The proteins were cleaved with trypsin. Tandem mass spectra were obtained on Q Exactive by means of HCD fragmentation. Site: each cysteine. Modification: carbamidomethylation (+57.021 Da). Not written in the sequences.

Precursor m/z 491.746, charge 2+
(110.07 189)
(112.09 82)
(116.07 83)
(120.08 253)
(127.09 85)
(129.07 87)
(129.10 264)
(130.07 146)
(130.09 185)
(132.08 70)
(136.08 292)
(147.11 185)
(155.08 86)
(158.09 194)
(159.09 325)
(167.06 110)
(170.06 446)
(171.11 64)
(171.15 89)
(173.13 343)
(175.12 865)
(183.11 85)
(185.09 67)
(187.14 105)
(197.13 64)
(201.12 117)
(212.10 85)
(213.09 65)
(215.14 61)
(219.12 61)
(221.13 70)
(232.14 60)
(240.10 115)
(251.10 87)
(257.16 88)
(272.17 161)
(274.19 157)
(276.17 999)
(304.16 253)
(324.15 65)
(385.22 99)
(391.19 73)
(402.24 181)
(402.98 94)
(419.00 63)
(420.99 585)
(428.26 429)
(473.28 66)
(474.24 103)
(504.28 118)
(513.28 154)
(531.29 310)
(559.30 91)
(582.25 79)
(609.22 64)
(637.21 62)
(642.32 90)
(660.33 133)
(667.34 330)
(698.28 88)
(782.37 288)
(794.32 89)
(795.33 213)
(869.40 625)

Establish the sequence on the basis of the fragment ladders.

The precursor ion (m/z 491.746, charge 2+) has a neutral mass of 981.477 Da.

The y series is read from the C-terminus and starts from water plus a proton (19.018):
y1 175.12: +156.10 = R
y2 276.17: +101.05 = T
y3 391.19: +115.02 = D
y4 504.28: +113.09 = L/I
y5 667.34: +163.06 = Y
y6 782.37: +115.03 = D
y7 869.40: +87.03 = S
From: last y ion; to: whole peptide (MH+); difference: 113.08 = L/I

For the matched peptide, ISDYLDTR, the calculated mass is 981.477 Da. Telling L from I takes more than these masses.

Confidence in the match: 99%
Fragment annotation: 276.17 [y2] | 175.12 [y1] | 869.40 [y7] | 173.13 [a2] | 667.34 [y5] | 136.08 [immonium Y] | 782.37 [y6] | 158.09 [y1-NH3] | 504.28 [y4] | 201.12 [b2] | 183.11 [b2-H2O] | 112.09 [immonium R-NH3] | 391.19 [y3]